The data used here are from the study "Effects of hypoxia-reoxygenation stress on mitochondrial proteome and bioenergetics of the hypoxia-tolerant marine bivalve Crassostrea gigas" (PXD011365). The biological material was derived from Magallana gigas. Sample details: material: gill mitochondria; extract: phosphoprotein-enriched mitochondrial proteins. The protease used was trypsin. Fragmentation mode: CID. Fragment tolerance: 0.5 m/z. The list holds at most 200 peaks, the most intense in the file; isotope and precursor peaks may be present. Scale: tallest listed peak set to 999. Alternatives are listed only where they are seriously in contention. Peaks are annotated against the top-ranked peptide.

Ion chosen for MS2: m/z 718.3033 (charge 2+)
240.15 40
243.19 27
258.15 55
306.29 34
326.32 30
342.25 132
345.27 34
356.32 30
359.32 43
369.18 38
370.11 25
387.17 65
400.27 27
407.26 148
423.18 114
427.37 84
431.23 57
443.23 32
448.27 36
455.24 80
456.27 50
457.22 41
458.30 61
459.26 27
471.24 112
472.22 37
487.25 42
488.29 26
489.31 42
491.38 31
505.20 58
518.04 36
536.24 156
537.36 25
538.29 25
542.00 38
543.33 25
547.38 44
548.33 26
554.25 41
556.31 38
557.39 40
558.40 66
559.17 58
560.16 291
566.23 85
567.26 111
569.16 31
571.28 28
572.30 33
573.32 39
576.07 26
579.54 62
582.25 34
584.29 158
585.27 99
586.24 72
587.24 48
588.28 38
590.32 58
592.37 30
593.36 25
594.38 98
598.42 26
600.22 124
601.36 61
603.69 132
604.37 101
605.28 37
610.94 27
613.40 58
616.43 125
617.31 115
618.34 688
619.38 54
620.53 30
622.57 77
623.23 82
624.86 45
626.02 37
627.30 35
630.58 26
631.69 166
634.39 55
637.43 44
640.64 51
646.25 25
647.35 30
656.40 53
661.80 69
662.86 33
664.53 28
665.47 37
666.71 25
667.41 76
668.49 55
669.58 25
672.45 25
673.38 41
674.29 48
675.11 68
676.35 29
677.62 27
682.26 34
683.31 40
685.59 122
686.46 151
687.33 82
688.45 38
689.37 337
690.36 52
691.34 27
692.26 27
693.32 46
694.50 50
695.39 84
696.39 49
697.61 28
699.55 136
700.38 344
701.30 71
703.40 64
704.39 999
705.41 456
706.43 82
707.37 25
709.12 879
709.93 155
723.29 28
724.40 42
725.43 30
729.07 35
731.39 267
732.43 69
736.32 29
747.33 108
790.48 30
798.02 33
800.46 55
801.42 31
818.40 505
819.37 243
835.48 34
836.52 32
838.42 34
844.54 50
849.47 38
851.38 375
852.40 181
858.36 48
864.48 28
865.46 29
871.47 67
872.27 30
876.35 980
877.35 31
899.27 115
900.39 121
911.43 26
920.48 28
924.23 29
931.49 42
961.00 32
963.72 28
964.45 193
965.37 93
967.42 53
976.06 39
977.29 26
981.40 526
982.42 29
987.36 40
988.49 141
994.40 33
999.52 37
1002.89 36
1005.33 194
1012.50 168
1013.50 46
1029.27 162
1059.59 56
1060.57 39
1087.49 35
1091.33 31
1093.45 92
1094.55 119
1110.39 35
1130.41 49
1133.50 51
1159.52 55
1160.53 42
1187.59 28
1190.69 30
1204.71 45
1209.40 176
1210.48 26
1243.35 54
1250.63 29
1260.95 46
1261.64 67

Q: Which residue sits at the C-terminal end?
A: Arginine, symbol R.

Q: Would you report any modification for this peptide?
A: Reportable modification: yes; acetylation on the N-terminus.

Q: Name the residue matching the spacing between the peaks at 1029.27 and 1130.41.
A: They sit 101.14 apart, and that matches threonine (T) (residue mass 101.05).

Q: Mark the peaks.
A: 407.26 is y3 +TMR; 536.24 is y4 +E; 819.37 is y6 +PW; 876.35 is y7 +G; 1005.33 is y8 +E; 1133.50 is y9 +Q; 567.26 is y9^2+; 631.69 is y10^2+ +E; 560.16 is b4; 900.39 is b7 +GPW; 1029.27 is b8 +E; 1130.41 is b9 +T; 858.36 is y7-18; 987.36 is y8-18; 600.22 is b5-17; 709.12 is parent-18^2+; 537.36 is y4 isotope; 601.36 is b5-17 isotope; 877.35 is y7 isotope

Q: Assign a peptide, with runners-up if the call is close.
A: (ac)-MEQEGPWETMR
How sure: near certain, 99%

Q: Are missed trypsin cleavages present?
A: Zero missed sites.

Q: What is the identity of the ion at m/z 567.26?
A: m/z: 567.26 | Ion: y9^2+ | Description: the last 9 residues (QEGPWETMR), charge 2+